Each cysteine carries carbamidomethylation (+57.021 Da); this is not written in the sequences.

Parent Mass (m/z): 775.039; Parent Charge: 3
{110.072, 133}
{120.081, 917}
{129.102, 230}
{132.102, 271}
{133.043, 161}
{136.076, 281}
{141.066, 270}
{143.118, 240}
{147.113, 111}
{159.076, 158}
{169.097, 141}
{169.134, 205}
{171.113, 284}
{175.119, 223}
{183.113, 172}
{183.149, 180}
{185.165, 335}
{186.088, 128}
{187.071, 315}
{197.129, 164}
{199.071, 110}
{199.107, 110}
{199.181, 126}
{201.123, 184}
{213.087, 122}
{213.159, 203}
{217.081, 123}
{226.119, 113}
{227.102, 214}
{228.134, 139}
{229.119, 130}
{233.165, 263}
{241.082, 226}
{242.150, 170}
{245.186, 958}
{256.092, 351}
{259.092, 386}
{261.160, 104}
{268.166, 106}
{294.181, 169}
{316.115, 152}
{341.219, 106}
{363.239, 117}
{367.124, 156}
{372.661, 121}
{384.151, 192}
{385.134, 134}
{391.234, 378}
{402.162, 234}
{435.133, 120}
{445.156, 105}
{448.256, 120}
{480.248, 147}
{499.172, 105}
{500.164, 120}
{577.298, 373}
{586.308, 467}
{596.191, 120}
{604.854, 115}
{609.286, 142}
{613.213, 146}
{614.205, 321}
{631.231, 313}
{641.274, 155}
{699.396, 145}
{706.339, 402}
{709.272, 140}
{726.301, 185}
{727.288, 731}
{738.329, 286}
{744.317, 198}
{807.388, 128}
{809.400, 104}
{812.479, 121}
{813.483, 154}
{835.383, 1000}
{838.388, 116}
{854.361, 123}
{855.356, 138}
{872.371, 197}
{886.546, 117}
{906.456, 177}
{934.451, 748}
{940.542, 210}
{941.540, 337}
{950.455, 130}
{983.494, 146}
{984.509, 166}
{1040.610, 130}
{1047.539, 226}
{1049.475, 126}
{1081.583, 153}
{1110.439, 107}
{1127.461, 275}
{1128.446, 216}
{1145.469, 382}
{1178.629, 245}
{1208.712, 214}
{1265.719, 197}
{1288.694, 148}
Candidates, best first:
1) QGSEDNLQGTDPPPVGEEEVLL 90%
Mods: none
Theoretical neutral mass: 2322.0863 Da
Explained intensity: 33%
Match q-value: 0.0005
Measured neutral mass: 2322.095 Da
Fragment annotation:
132.10,y1
186.09,b2
245.19,y2
256.09,b3-17
294.18,PPV internal
316.12,GEE internal
384.15,b4-18
385.13,b4-17
391.23,PPPV internal
402.16,b4
445.16,GEEE internal
448.26,PPPVG internal
480.25,PPVGE internal
500.16,b5-17
577.30,PPPVGE internal
609.29,PPVGEE internal
614.21,b6-17
631.23,b6
641.27,PVGEEE internal
726.30,b7-18
727.29,b7-17
744.32,b7
854.36,b8-18
872.37,b8
1081.58,y10
1127.46,b11-18
1128.45,b11-17
1145.47,b11
1178.63,y11

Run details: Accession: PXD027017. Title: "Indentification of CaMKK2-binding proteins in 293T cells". The biological material was derived from Homo sapiens. Sample details: strain: HEK293T; material: cells; genotype: overexpression of Flag-CaMKK2; treatment: pull-down with bait Flag-CaMKK2; extract: anti-Flag immunoprecipitate. For digestion, trypsin was used. The instrument in this experiment was Q Exactive; ions were fragmented by HCD.